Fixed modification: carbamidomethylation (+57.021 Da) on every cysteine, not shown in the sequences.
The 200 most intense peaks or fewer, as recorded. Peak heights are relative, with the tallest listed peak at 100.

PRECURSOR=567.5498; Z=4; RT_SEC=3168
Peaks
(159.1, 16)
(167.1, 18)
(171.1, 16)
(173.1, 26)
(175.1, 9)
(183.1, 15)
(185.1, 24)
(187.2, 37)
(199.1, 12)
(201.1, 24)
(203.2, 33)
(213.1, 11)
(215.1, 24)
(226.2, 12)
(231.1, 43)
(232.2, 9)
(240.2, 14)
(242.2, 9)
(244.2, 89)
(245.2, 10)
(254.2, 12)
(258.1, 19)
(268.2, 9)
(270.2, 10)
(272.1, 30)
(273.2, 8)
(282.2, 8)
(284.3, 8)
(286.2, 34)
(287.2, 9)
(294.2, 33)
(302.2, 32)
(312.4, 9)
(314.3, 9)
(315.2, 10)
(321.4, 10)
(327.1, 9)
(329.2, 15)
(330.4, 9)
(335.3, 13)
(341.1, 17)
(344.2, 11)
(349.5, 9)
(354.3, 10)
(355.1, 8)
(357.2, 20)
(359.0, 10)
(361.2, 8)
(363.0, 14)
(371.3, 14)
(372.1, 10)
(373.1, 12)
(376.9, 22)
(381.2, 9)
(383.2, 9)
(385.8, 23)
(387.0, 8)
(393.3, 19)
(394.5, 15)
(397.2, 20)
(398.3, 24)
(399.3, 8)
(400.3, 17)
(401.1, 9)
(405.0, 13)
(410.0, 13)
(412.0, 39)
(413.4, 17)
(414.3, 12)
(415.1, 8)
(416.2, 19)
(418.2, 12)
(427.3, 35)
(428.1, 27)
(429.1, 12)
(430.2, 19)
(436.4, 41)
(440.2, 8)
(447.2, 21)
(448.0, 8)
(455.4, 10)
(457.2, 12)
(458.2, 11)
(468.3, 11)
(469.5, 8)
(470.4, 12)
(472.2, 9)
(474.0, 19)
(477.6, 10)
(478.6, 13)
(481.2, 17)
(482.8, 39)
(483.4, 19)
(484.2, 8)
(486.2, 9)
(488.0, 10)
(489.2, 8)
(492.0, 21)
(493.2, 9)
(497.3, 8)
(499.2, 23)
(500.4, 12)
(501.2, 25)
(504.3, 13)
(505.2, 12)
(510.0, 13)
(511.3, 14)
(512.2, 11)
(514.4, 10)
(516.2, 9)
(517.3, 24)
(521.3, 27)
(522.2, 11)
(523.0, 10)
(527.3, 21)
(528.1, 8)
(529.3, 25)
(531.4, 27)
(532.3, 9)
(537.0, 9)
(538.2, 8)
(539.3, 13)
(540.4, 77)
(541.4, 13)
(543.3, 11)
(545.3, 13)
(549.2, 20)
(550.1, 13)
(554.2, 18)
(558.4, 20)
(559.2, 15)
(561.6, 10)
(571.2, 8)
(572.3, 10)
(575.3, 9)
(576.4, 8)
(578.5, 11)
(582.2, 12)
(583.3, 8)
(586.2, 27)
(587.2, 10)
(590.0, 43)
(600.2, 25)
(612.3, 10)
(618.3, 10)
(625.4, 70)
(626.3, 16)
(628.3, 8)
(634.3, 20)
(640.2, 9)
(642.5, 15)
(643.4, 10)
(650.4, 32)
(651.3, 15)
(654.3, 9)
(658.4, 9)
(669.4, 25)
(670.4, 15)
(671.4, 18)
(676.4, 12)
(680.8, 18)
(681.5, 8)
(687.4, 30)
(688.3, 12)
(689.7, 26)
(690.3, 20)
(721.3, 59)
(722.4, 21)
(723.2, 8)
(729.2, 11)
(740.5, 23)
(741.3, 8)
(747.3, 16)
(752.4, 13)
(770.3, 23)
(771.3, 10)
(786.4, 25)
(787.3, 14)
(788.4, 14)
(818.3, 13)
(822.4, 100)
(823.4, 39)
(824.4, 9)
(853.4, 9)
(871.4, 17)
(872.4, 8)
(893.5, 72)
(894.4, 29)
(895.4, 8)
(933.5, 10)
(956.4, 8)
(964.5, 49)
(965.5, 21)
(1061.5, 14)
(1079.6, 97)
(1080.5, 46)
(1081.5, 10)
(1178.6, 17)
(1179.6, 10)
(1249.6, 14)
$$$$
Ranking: no reliable match
Neutral mass: 2266.170 Da

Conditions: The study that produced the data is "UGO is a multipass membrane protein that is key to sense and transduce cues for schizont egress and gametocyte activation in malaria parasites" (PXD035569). The specimen is from Plasmodium berghei ANKA. Peptides were produced with trypsin as the protease. Instrument of acquisition: Orbitrap Fusion Lumos. Fragment m/z values are accurate only to about 0.5.